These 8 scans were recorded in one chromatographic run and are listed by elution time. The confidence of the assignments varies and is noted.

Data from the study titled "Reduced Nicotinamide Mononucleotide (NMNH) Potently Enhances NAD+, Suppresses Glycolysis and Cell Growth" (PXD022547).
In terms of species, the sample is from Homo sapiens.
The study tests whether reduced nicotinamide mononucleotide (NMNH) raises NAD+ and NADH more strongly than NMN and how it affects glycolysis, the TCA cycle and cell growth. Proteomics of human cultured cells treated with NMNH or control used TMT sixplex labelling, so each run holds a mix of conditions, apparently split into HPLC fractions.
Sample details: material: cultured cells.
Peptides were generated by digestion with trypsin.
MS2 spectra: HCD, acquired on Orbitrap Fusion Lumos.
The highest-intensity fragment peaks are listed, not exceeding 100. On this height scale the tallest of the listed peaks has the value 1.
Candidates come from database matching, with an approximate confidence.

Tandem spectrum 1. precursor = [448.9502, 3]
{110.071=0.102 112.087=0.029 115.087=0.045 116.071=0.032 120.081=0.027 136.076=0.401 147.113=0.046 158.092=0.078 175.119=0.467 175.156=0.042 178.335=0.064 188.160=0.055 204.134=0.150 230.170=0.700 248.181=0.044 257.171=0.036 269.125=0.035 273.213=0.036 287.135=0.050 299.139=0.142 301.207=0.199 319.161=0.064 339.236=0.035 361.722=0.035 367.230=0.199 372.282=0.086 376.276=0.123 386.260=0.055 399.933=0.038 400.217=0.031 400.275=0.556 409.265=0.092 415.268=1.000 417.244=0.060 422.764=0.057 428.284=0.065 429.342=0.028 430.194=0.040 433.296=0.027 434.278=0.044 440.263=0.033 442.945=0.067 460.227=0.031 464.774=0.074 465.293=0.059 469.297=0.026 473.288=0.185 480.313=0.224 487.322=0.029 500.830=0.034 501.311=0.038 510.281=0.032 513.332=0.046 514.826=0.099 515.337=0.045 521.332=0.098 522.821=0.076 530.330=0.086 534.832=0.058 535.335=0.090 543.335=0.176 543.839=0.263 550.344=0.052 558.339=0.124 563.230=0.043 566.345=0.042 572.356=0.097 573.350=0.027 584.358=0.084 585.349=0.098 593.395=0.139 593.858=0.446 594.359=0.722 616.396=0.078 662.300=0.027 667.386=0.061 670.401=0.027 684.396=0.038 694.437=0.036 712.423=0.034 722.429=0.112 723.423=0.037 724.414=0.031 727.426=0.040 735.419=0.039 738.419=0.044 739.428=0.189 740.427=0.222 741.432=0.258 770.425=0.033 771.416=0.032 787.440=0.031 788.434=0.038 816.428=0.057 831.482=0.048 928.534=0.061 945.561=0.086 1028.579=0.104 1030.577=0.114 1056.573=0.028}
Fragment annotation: 945.561 is y6+, 473.288 is y6++, 522.821 is y7++ +V, 301.207 is b1+ +[TMT6plex]-A, 400.275 is b2+ +V, 584.358 is b4+ +PS, 712.423 is b5+ +Q, 535.335 is b6++ +K[TMT6plex], 616.396 is y3-NH3+, 831.482 is y5-NH3+, 928.534 is y6-NH3+, 464.774 is y6-NH3++, 566.345 is b4-H2O+, 273.213 is a1+, 372.282 is a2+, 442.945 is precursor-H2O+++, 112.087 is immonium R-NH3, 230.170 is whole tag
Possible identities:
#1 [TMT6plex]-AVPSQK[TMT6plex]RT, 65%

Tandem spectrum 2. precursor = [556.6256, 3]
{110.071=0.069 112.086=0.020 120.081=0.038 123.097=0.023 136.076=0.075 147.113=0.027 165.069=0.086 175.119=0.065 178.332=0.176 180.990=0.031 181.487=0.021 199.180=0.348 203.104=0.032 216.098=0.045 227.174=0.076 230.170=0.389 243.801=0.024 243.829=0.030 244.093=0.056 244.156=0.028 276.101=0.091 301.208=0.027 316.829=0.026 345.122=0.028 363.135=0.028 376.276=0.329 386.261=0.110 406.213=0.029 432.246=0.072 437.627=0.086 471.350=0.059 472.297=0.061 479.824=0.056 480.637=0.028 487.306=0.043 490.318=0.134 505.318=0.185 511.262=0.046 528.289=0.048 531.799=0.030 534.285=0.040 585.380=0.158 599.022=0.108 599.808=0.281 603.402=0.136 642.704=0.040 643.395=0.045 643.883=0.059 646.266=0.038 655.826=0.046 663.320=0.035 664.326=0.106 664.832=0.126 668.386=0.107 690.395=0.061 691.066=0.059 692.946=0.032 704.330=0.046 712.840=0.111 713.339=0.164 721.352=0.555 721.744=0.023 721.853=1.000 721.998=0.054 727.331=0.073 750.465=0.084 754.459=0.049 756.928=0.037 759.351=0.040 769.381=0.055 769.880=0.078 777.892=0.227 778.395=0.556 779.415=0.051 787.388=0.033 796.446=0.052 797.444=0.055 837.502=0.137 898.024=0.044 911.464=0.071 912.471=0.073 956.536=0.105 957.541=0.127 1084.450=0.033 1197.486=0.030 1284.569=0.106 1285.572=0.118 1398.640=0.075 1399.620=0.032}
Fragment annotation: nothing assigned
Possible identities: none found

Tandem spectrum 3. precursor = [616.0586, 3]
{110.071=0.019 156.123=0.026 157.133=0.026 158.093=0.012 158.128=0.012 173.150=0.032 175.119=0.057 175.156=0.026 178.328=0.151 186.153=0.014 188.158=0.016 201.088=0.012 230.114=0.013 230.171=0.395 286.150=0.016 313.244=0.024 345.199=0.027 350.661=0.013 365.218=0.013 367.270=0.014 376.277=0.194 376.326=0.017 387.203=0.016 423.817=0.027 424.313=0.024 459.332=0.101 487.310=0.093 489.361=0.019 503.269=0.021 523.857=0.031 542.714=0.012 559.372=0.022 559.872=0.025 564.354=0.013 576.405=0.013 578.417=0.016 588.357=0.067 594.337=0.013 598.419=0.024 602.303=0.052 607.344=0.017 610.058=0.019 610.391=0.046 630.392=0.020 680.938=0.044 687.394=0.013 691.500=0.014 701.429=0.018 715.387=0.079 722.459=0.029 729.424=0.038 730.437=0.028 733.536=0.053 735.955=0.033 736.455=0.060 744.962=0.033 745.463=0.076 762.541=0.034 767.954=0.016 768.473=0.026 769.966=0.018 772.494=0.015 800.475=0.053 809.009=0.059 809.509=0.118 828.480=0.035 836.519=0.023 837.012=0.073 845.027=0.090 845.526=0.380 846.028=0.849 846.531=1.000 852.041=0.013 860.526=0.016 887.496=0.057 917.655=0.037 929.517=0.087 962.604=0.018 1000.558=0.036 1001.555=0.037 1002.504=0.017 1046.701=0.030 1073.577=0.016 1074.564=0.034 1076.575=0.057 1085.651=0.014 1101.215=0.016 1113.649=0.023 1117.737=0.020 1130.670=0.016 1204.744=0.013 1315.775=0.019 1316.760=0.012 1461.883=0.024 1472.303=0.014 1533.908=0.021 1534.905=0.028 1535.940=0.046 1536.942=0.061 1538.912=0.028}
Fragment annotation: 376.277 is y1+ +K[TMT6plex], 1046.701 is y5+, 523.857 is y5++, 1117.737 is y6+ +A, 559.372 is y6++, 800.475 is b6+, 735.955 is b10++, 487.310 is y2-H2O+, 610.058 is precursor-H2O+++, 610.391 is precursor-NH3+++, 230.171 is whole tag, 559.872 is y6++ iso1
Possible identities:
#1 [TMT6plex]-EALVSAAK[TMT6plex]LEK[TMT6plex], 35%

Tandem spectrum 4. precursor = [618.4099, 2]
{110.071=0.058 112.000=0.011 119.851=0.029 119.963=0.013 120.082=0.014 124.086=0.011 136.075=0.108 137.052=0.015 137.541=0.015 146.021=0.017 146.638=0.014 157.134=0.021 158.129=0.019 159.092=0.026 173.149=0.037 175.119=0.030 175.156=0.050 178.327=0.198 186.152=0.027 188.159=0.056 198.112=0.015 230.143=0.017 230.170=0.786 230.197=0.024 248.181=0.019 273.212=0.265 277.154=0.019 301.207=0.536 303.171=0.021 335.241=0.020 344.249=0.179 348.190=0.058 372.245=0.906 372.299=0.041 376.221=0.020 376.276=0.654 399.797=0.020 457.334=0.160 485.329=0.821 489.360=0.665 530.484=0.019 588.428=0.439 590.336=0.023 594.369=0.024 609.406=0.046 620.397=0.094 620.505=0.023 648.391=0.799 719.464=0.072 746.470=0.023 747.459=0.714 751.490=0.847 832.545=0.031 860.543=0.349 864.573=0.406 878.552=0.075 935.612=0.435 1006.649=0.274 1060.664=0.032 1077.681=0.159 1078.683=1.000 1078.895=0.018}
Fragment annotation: nothing assigned
Possible identities: unassigned

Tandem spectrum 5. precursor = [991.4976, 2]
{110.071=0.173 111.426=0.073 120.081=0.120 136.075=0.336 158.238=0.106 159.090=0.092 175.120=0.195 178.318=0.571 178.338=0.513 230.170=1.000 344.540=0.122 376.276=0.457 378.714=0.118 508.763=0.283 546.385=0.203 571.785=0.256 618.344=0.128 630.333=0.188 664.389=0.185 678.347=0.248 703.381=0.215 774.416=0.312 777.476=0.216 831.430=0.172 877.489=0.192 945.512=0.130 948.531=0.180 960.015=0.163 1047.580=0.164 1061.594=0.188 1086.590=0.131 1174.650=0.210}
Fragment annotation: nothing assigned
Possible identities: no confident match

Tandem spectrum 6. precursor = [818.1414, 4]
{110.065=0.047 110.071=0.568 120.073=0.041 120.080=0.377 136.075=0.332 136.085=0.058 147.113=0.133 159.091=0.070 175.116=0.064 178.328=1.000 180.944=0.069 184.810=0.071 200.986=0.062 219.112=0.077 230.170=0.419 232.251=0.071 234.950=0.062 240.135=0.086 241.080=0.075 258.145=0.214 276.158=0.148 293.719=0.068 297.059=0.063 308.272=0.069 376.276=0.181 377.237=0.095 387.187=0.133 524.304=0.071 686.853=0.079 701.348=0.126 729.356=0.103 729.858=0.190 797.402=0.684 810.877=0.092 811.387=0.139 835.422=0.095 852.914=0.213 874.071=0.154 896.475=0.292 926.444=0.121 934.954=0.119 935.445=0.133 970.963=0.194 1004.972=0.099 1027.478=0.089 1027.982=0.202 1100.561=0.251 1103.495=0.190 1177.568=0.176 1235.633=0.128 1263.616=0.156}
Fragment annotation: nothing assigned
Possible identities: no peptide assigned

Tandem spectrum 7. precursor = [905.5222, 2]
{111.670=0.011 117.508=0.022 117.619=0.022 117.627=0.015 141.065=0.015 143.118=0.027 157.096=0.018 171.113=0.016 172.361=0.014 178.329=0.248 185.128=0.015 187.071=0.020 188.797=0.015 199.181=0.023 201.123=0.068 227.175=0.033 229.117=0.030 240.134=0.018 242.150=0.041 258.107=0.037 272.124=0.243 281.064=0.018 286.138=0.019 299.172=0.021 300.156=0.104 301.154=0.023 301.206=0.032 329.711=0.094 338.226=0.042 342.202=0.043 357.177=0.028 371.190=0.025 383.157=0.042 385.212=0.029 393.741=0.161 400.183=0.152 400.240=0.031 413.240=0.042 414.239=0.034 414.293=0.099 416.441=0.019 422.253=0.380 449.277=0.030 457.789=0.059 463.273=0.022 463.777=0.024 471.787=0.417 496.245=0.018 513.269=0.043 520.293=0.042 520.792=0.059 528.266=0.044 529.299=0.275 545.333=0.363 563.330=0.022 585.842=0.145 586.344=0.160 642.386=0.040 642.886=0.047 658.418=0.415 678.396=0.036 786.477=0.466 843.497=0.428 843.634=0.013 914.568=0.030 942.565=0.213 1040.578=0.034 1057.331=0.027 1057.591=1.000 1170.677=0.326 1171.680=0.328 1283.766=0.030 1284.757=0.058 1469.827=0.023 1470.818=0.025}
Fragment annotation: nothing assigned
Possible identities: no peptide assigned

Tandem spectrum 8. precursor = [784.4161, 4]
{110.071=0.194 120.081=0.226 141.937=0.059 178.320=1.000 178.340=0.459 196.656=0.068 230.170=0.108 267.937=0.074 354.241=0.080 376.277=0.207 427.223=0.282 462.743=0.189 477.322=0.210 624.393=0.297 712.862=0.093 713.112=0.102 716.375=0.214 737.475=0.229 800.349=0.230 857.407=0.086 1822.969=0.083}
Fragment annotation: nothing assigned
Possible identities: not identified